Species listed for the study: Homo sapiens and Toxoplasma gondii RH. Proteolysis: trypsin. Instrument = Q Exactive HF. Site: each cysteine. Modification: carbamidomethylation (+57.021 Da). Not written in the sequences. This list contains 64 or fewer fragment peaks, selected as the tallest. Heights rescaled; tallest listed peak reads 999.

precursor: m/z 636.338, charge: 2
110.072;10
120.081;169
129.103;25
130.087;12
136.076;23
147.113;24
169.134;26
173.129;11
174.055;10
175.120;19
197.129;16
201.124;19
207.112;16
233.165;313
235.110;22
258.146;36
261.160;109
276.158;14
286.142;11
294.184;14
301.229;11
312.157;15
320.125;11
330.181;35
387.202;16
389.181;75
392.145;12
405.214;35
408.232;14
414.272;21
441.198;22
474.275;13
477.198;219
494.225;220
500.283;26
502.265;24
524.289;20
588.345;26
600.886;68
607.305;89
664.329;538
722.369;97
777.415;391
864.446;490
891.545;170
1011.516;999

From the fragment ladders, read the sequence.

At charge 2+, a precursor m/z of 636.338 gives a neutral mass of 1270.661 Da.

The y ions, taken from the C-terminus, build up from water plus a proton (19.018):
y1 147.113: +128.095 = K
y2 276.158: +129.045 = E
y 494.225: +218.067 = a gap, perhaps A + M(+15.99), or M + S
y 607.305: +113.080 = L/I
y 664.329: +57.024 = G
y 777.415: +113.086 = L/I
y 864.446: +87.031 = S
y 1011.516: +147.070 = F
Going from the last y ion to the whole peptide (MH+): 260.15 = a gap, perhaps F + L/I

Stepping through the b ions from the N-terminus, beginning from a proton (1.007):
b2 261.160: +260.153 = a gap, perhaps F + L/I
b3 408.232: +147.072 = F

Reading, N- to C-terminus: {260.153}FSLGL{218.067}EK (unresolved stretches are given as masses). Any L could be I.

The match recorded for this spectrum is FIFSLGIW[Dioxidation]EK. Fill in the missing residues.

FI weighs 260.152, for the gap of 260.153.
W[Dioxidation] weighs 218.069, for the gap of 218.067.
Peptide mass: 1270.660 Da (calculated).

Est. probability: 90%
Fragment matches:
- y(8), 1011.516
- y(5), 664.329
- y(7), 864.446
- y(6), 777.415
- a(2), 233.165
- y(3), 494.225
- y(3)-NH3, 477.198
- Imm-F, 120.081
- b(2), 261.160
- y(4), 607.305
- internal GIW[Dioxidation], 389.181
- y(2)-H2O, 258.146
- internal FSLG, 405.214
- y(1)-H2O, 129.103
- internal LGIW[Dioxidation], 502.265
- y(1), 147.113
- internal FS, 235.110
- internal SL, 201.124
- internal FS-CO, 207.112
- b(3), 408.232
- y(2), 276.158
- y(1)-NH3, 130.087
- internal SL-CO, 173.129